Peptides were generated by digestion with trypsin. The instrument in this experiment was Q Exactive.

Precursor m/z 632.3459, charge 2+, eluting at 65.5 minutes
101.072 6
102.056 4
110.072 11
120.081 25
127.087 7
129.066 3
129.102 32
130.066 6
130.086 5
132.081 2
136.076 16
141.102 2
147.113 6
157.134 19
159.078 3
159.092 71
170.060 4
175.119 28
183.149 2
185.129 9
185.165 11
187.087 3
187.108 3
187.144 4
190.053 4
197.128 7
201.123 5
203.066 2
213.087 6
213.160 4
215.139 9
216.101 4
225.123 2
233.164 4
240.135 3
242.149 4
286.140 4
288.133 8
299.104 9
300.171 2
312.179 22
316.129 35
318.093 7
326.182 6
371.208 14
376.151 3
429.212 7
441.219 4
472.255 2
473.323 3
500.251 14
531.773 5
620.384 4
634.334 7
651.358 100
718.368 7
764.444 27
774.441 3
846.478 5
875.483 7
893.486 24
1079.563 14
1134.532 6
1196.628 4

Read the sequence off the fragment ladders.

The precursor is at m/z 632.3459, its charge is 2+, and its neutral mass is 1262.677 Da.

y ions, from the C-terminus, starting at water plus a proton (19.018):
y1 175.119: +156.101 = R
y2 312.179: +137.060 = H
y3 441.219: +129.040 = E
y5 651.358: +210.139 = a gap that fits L/I + P (order open)
y6 764.444: +113.086 = L/I
y7 893.486: +129.042 = E
y8 1079.563: +186.077 = W
Whole peptide (MH+) minus the last y ion: 184.12 = a gap that fits A + L/I (order open)

b ions: N-terminus first, starting mass one proton (1.007):
b2 185.129: +184.122 = a gap that fits A + L/I (order open)
b3 371.208: +186.079 = W
b4 500.251: +129.043 = E

That gives {184.122}WEL{210.139}EHR; these steps do not settle the rest. Each L may be isoleucine.

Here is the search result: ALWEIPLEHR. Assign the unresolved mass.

184.122 Da is AL, whose residues add up to 184.121.
210.139 Da is PL, whose residues add up to 210.137.
Calculated mass 1262.677 Da; observed 1262.677 Da.

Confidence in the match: 0.99
Fragment ions: 651.358 y5, 159.092 imm W, 316.129 WE internal, 175.119 y1, 764.444 y6, 893.486 y7, 312.179 y2, 157.134 a2, 1079.563 y8, 371.208 b3, 500.251 b4, 110.072 imm H, 185.129 b2, 288.133 WE-CO internal, 634.334 y5-NH3, 875.483 y7-H2O, 429.212 LWE internal, 326.182 y5^2+, 531.773 y8-NH3^2+, 441.219 y3, 102.056 imm E, 472.255 a4, 300.171 LW internal